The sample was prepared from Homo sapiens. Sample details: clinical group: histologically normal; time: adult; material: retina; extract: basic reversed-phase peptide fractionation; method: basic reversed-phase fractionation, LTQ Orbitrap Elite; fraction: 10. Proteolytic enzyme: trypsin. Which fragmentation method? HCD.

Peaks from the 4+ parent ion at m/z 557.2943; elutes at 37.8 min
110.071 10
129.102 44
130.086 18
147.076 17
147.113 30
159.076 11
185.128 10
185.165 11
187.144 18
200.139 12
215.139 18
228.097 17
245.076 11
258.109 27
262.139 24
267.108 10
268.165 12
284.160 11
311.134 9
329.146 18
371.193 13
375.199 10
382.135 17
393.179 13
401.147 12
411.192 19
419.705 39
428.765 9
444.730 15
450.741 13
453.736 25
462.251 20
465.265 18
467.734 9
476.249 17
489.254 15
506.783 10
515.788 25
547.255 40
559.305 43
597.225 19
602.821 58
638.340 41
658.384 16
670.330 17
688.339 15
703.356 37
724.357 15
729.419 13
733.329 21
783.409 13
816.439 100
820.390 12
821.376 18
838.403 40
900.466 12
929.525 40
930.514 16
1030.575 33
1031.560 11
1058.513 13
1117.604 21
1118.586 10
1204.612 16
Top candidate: LKHEDTNLASSTIIRPGMDK, probability 0.99
Error: +0.3 ppm
Explained intensity: 66%
Bonds covered: 13 of 19
Organism: Homo sapiens
Observed mass: 2225.148 Da
Order not fixed by the main ion series: L1-T6, P16-G17
Annotated peaks: 147.113 y1+ +K | 262.139 y2+ +D | 393.179 y3+ +M | 547.255 y5+ +PG | 703.356 y6+ +R | 816.439 y7+ +I | 929.525 y8+ +I | 465.265 y8++ | 1030.575 y9+ +T | 515.788 y9++ | 1117.604 y10+ +S | 559.305 y10++ | 602.821 y11++ +S | 638.340 y12++ +A | 724.357 b6+ | 838.403 b7+ +N | 419.705 b7++ | 476.249 b8++ +L | 129.102 y1-H2O+ | 130.086 y1-NH3+ | 506.783 y9-H2O++ | 820.390 b7-H2O+ | 821.376 b7-NH3+ | 411.192 b7-NH3++ | 467.734 b8-NH3++ | 159.076 AS internal | 185.128 LA internal | 187.144 TI-CO internal | 215.139 TI internal | 245.076 ED internal | 267.108 HE internal | 382.135 HED internal | 401.147 PGMD internal | 110.071 immonium H